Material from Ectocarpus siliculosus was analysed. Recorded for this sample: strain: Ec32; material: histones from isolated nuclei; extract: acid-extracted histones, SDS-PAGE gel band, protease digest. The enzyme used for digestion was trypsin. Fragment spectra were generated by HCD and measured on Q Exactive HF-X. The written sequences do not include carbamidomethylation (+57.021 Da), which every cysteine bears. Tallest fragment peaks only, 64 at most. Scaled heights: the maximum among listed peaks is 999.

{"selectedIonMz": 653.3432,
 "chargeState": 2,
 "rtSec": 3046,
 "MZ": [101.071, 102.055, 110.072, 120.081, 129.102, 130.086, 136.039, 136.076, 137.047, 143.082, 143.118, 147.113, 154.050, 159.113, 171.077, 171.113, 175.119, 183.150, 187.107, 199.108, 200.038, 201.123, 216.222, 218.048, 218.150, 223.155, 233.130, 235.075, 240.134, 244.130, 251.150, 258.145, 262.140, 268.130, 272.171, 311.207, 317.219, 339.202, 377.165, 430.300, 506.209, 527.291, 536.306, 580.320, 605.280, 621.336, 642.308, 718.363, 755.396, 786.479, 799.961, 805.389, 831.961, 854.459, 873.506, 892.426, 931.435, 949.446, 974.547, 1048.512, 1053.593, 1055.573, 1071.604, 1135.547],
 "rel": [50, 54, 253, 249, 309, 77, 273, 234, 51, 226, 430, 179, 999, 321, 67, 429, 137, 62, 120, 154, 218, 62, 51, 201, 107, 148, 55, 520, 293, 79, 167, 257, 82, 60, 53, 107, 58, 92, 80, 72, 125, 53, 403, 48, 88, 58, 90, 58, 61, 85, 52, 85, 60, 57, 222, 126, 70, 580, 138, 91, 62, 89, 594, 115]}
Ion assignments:
m/z 147.113: y1 +K
m/z 218.150: y2 +A
m/z 317.219: y3 +V
m/z 430.300: y4 +L
m/z 786.479: y8
m/z 873.506: y9 +S
m/z 974.547: y10 +T
m/z 1071.604: y11 +P
m/z 536.306: y11^2
m/z 235.075: b2 +SM(+15.99)
m/z 129.102: y1-H2O
m/z 130.086: y1-NH3
m/z 201.123: y2-NH3
m/z 1053.593: y11-H2O
m/z 171.077: b2-CH4SO
m/z 268.130: b3-CH4SO
Candidate: SM(+15.99)PTSGALDLVAK (fairly confident, 90%)
Formula: C55H96N14O20S
Bond coverage: 8 of 12
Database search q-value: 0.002
Measured neutral mass: 1304.672 Da
Stretches of unproven order: S1-M2, G6-D9